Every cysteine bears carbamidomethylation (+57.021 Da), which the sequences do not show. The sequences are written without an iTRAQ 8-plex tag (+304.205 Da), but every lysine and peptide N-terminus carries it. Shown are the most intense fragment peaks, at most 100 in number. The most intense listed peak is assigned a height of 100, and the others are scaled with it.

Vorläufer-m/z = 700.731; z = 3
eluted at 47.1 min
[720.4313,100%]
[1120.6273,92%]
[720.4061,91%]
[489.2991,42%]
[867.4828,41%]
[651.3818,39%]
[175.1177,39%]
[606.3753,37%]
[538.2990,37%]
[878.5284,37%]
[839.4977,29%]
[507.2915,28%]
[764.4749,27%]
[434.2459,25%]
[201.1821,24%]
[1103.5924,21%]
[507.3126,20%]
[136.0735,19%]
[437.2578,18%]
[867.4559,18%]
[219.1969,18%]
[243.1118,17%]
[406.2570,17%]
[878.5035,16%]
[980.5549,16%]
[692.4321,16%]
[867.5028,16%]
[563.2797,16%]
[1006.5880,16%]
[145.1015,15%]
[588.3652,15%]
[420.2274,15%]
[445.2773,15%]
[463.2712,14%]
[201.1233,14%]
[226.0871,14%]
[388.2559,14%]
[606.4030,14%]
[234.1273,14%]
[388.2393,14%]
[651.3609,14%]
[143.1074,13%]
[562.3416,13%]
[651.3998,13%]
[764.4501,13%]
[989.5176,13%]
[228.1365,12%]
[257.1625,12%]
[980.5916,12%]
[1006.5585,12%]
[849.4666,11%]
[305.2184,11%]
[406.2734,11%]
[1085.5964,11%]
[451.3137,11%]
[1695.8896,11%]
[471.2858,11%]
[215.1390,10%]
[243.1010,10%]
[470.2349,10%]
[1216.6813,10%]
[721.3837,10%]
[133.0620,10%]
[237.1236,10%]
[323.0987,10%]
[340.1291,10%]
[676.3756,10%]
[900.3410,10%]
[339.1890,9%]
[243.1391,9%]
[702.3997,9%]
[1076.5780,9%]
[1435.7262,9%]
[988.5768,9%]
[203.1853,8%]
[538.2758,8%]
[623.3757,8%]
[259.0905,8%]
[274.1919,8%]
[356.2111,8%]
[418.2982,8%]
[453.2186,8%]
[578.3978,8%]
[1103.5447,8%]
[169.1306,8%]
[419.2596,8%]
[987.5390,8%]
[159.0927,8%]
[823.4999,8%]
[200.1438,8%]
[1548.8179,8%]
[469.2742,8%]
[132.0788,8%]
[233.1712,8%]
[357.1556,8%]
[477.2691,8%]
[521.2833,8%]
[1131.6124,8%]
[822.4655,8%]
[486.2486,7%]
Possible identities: {"TTVNFINQNLLTYVR": "almost certain, 99%"}
Modifications: only the fixed ones; Chemical formula: C88[13C]7H154N25[15N]O27; Theoretical neutral mass: 2099.1682 Da; Share of listed intensity explained: 46%; Cleavages seen: 14 of 14; Protein match: BH3-interacting domain death agonist (BID, A0ABI7YX20); Position in protein: 208-222; Species: Felis catus; Neutral mass: 2099.171 Da; Order not shown by the fragments: none
Peak annotations:
* 136.0735 = Imm-Y
* 175.1177 = y1
* 201.1233 = internal-TV
* 215.1390 = internal-LT
* 257.1625 = y2-NH3
* 274.1919 = y2
* 406.2570 = b1
* 420.2274 = y3-NH3
* 437.2578 = y3
* 469.2742 = internal-QNLL
* 470.2349 = internal-INQN
* 477.2691 = internal-LTYV
* 489.2991 = b2-H2O
* 507.3126 = b2
* 538.2990 = y4
* 588.3652 = b3-H2O
* 606.3753 = b3
* 651.3818 = y5
* 702.3997 = b4-H2O
* 720.4313 = b4
* 764.4749 = y6
* 839.4977 = a5
* 849.4666 = b5-H2O
* 867.4828 = b5
* 878.5035 = y7
* 980.5549 = b6
* 988.5768 = y8-H2O
* 1006.5585 = y8
* 1103.5924 = y9-NH3
* 1120.6273 = y9
* 1216.6813 = y10-NH3

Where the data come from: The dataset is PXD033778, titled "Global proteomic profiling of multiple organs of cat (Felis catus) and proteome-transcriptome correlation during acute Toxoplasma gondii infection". Taxonomy: Felis catus. Sample details: time: 7 days post-infection. Proteins were cut into peptides with trypsin. Mass spectrometer: TripleTOF 5600.